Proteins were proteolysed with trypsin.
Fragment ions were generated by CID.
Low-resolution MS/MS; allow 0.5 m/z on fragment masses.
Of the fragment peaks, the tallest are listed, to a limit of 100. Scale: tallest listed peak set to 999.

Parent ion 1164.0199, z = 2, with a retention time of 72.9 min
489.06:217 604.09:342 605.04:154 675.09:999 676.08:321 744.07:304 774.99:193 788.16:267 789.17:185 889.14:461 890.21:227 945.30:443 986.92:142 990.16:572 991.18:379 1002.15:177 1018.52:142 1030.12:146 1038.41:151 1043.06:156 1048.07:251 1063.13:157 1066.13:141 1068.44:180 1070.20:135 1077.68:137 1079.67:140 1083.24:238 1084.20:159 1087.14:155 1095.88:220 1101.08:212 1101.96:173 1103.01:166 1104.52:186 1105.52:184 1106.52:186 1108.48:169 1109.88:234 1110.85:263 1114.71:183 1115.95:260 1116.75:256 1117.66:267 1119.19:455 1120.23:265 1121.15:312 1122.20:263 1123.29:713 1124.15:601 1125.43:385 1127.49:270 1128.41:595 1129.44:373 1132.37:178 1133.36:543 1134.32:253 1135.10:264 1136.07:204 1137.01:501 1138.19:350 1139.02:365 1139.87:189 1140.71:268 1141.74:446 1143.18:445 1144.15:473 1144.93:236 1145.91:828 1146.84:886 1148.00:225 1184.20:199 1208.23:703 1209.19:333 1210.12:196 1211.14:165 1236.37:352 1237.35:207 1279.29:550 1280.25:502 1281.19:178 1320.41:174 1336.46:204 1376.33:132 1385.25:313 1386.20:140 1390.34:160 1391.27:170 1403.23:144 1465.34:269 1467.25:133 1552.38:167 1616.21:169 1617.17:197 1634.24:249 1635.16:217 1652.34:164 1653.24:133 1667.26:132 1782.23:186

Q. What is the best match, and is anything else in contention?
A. TTDDINDSWASMTTIADLNDK (prob. 0.99)

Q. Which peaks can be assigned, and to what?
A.
489.06 y4
604.09 y5
675.09 y6
788.16 y7
889.14 y8
990.16 y9
1121.15 y10
1208.23 y11
1279.29 y12
1465.34 y13
1552.38 y14
774.99 b7
1048.07 b9
1119.19 b10
1652.34 b15
1030.12 b9-H2O
1101.08 b10-H2O
605.04 y5 13C
676.08 y6 13C
890.21 y8 13C
991.18 y9 13C
1101.96 b10-H2O 13C
1120.23 b10 13C
1122.20 y10 13C
1209.19 y11 13C
1280.25 y12 13C
1653.24 b15 13C

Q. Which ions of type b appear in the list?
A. b7, b9, b10 and b15.

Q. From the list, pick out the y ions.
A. y4, y5, y6, y7, y8, y9, y10, y11, y12, y13 and y14.